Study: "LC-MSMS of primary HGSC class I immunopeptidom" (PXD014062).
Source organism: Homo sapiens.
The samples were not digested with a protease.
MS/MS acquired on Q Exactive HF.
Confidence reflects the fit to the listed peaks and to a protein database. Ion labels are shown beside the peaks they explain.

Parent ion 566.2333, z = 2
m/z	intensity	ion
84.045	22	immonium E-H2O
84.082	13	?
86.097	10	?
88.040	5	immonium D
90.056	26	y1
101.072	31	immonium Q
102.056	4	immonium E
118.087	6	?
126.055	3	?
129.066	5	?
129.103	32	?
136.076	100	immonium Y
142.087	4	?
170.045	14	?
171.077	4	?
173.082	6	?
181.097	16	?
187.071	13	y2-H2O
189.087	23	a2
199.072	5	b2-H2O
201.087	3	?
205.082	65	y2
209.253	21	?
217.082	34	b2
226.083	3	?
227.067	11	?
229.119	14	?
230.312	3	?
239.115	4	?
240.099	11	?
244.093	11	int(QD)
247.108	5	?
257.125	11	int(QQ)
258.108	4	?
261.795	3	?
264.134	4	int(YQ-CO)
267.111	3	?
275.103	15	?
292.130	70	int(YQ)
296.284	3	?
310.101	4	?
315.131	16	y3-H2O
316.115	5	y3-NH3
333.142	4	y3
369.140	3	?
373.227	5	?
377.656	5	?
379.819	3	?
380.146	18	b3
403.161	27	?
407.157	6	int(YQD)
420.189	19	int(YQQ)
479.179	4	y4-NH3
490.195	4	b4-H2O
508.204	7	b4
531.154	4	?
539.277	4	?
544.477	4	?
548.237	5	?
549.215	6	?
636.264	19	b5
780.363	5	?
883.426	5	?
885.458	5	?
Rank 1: SEYQQYQDA
Confidence: 0.99
Modified residues: none | Molecular formula: C48H66N12O20 | Monoisotopic mass: 1130.4516 Da | Explained intensity: 64% | Backbone bonds with an ion: 7 of 8 | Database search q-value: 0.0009 | Measured neutral mass: 1130.452 Da